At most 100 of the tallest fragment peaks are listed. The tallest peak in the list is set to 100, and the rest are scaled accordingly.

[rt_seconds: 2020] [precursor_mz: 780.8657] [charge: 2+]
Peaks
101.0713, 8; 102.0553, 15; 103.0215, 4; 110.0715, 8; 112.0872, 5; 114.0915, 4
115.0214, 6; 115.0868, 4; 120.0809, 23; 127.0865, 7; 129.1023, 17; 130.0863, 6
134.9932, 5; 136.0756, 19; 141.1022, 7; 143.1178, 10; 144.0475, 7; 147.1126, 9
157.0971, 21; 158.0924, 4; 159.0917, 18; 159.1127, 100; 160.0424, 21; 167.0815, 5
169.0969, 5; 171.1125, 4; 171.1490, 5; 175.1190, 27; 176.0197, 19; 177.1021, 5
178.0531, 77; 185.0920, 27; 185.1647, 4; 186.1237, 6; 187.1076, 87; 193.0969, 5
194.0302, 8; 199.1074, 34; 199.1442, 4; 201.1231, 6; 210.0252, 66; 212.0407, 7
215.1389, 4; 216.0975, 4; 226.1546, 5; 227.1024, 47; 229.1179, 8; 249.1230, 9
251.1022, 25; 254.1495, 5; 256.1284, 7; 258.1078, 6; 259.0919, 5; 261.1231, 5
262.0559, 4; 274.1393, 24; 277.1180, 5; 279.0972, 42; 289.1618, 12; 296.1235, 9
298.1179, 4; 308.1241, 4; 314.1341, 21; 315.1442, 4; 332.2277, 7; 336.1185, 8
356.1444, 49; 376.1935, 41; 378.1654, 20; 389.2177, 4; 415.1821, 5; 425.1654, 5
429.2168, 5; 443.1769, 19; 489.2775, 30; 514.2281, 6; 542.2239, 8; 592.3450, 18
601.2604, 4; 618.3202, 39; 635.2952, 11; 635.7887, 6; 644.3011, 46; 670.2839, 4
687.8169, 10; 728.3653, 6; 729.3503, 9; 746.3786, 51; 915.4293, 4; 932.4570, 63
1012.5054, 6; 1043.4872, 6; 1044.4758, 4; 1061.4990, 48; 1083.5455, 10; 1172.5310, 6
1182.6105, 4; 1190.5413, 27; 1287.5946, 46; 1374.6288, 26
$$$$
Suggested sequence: SVSPEEWQELSNR, 99%
Elemental formula: C66H101N19O25
Theoretical neutral mass: 1559.7216 Da
Stretches of unproven order: S1-V2
Peak assignments:
175.1190: y1
289.1618: y2
376.1935: y3
489.2775: y4
618.3202: y5
746.3786: y6
932.4570: y7
1061.4990: y8
1190.5413: y9
1287.5946: y10
644.3011: y10(2+)
1374.6288: y11
687.8169: y11(2+)
187.1076: b2
274.1393: b3
158.0924: y1-NH3
728.3653: y6-H2O
729.3503: y6-NH3
915.4293: y7-NH3
1043.4872: y8-H2O
1044.4758: y8-NH3
1172.5310: y9-H2O
635.2952: y10-H2O(2+)
635.7887: y10-NH3(2+)
169.0969: b2-H2O
256.1284: b3-H2O
159.1127: a2
157.0971: internal SP-CO
167.0815: internal SP-H2O
185.0920: internal SP
199.1074: internal PE-CO
201.1231: internal LS
227.1024: internal PE
258.1078: internal QE
259.0919: internal EE
296.1235: internal SPE-H2O
314.1341: internal SPE
315.1442: internal WQ
356.1444: internal PEE
443.1769: internal SPEE
542.2239: internal PEEW
670.2839: internal PEEWQ
101.0713: imm. Q
102.0553: imm. E
112.0872: imm. R-NH3
159.0917: imm. W

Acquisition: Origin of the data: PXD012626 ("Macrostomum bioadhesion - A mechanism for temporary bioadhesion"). Derived from Macrostomum lignano. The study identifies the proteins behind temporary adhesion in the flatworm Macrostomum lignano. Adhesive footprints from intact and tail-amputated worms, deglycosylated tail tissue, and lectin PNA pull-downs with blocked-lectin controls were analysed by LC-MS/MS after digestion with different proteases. Conditions of this sample: strain: DV1; material: adhesive footprints. Proteins were digested with trypsin. Fragment spectra were generated by HCD and measured on Q Exactive.